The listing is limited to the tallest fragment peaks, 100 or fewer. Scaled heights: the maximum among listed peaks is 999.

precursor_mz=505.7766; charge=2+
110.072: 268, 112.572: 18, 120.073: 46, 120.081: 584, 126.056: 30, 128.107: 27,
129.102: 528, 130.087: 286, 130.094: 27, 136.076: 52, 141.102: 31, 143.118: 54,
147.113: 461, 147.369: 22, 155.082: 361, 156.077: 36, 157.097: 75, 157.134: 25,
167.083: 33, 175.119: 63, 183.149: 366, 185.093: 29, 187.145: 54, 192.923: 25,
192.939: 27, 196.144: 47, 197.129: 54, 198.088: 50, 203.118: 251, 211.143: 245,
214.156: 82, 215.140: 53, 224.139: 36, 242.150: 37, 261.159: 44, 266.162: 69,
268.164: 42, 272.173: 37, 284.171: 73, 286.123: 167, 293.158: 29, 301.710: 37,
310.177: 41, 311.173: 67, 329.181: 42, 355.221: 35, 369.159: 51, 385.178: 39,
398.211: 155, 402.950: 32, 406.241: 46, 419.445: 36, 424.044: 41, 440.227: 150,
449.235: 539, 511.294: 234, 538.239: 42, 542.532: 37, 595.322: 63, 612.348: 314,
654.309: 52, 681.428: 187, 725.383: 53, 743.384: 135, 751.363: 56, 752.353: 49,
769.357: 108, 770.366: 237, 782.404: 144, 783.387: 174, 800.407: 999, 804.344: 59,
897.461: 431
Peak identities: imm H (110.072); y1-H2O (129.102); y1-NH3 (130.087); y1 (147.113); int PG (155.082); a2 (183.149); int TL-CO (187.145); int TL-H2O (197.129); b2 (211.143); int TL (215.140); y2-H2O (266.162); b3 (268.164); y2 (284.171); int PGM (286.123); int TLN-H2O (311.173); int TLN (329.181); y3 (398.211); y8-H2O²⁺ (440.227); y8²⁺ (449.235); y4 (511.294); b6-H2O (595.322); y5 (612.348); y6-H2O (725.383); y6 (743.384); y7-H2O (782.404); y7-NH3 (783.387); y7 (800.407); y8 (897.461)
Matches:
* IPGMTLNHK: 99%
PTMs: none
Chemical formula: C44H75N13O12S
Calculated monoisotopic mass: 1009.5379 Da
Mass error: +0.8 ppm
Intensity explained: 69%
Cleavages seen: 8 of 8
Residues whose order the peaks leave open: none

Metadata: The sample derives from Homo sapiens. Method used for fragmentation: HCD.